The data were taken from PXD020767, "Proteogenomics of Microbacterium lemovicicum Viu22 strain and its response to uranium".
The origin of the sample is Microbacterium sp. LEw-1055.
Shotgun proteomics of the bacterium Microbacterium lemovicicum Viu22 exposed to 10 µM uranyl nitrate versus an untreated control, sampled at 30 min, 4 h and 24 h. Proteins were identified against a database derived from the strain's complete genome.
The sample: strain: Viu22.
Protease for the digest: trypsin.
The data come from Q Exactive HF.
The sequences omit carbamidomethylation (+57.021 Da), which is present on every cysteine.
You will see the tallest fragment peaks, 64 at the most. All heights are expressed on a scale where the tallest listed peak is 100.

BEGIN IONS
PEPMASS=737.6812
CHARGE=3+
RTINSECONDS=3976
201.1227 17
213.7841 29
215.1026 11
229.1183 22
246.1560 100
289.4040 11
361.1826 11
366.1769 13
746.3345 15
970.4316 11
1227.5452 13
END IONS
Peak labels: 246.1560 = y2+ +AR; 361.1826 = y3+ +D; 970.4316 = y9+; 201.1227 = internal SL; 215.1026 = internal DV; 229.1183 = internal LD
Rank 1: GGGGSLDVVEIDAASHNGVDDAR, probability 60%
Measured neutral mass: 2210.022 Da